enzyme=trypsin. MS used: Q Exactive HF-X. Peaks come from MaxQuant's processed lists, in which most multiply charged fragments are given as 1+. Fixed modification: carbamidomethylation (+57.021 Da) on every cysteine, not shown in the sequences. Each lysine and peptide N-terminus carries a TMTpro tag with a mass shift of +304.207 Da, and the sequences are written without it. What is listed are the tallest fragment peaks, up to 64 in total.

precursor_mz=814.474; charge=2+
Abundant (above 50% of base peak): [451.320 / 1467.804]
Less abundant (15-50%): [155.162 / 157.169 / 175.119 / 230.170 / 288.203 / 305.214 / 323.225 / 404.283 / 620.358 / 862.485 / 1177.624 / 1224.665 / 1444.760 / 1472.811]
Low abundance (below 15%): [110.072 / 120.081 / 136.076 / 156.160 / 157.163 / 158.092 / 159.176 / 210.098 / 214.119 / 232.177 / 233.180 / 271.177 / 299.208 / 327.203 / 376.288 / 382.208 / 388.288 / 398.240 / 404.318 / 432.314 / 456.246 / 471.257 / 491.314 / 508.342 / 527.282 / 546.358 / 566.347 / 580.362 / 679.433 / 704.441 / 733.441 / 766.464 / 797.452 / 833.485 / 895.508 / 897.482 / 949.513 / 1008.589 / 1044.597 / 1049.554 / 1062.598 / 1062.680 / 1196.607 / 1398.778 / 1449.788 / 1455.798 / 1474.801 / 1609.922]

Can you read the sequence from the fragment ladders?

Neutral precursor mass: 1626.933 Da, from m/z 814.474 at charge 2+.

The y-ion series, read from the C-terminus, with a start of 19.018 (water plus a proton):
y1 451.320: +432.302 = K(+304.21)
y2 566.347: +115.027 = D
y3 679.433: +113.086 = L/I
y4 766.464: +87.031 = S
y5 895.508: +129.044 = E
y6 1008.589: +113.081 = L/I
y8 1224.665: +216.076 = a gap that fits D + T, or E + S (order open)
Last y ion to MH+: 403.28 = V with the terminal +304.21

b fragments, read from the N-terminus, starting with one proton (1.007):
b1 404.283: +403.276 = V with the terminal +304.21
b2 491.314: +87.031 = S
b3 620.358: +129.044 = E
b4 733.441: +113.083 = L/I
b5 862.485: +129.044 = E
b6 949.513: +87.028 = S
b7 1062.598: +113.085 = L/I
b8 1177.624: +115.026 = D
MH+ minus water minus the last b ion: 432.31 = K(+304.21)

The sequence assigned to this spectrum is VSEIESLDK, and its computed mass is 1626.933 Da. The steps do not tell L from I, so the letters chosen there are not shown by the ladders.

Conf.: 0.99
Interpreted peaks: 305.214 -> tag ion, 376.288 -> a(1)+, 404.283 -> b(1)+, 451.320 -> y(1)+, 491.314 -> b(2)+, 566.347 -> y(2)+, 620.358 -> b(3)+, 679.433 -> y(3)+, 733.441 -> b(4)+, 766.464 -> y(4)+, 862.485 -> b(5)+, 895.508 -> y(5)+, 949.513 -> b(6)+, 1008.589 -> y(6)+, 1044.597 -> b(7)-H2O+, 1062.598 -> b(7)+, 1177.624 -> b(8)+, 1224.665 -> y(8)+